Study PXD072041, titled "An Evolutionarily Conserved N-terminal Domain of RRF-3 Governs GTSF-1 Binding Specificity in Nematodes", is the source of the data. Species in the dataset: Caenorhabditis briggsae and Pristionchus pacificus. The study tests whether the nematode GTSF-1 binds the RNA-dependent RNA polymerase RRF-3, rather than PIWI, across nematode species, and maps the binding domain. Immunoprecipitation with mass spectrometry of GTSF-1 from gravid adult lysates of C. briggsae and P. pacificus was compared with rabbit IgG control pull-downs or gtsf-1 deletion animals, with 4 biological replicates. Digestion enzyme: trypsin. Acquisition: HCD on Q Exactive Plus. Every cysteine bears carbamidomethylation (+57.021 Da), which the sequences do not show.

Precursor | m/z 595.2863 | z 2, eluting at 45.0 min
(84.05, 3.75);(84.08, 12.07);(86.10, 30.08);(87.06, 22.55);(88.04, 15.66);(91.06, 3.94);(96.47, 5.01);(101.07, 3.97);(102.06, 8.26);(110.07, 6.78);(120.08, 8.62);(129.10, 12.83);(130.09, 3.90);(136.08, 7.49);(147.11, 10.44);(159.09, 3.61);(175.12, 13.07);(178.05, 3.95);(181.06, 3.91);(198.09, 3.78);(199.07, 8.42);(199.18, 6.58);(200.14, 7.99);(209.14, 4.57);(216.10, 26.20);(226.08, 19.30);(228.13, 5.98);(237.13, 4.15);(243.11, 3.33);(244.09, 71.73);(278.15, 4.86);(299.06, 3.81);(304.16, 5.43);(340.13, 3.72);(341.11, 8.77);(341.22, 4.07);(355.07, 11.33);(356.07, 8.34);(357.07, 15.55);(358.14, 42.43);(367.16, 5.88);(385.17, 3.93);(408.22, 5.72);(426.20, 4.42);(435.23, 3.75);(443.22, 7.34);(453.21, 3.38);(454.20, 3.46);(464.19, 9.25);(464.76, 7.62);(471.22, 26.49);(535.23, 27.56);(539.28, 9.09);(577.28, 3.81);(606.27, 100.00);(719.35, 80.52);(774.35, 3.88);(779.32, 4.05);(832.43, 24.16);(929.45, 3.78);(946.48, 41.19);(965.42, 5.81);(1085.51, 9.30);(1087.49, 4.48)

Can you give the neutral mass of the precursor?
Subtract 1.00728 from the m/z and multiply the result by 2: 1188.558 Da.

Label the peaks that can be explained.
y1 175.12; y2 304.16; y3 464.19; y4 535.23; y5 606.27; y6 719.35; y7 832.43; y8 946.48; b2 244.09; b3 358.14; b4 471.22; y8-NH3 929.45; b2-H2O 226.08; b3-H2O 340.13; b3-NH3 341.11; b4-H2O 453.21; b4-NH3 454.20; a1 87.06; a2 216.10; a4 443.22; internal NL-CO 200.14; internal NL 228.13; internal NLI 341.22; Imm-E-H2O 84.05; Imm-L/I 86.10; Imm-E 102.06

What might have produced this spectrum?
NENLIAACER - very strong, 99%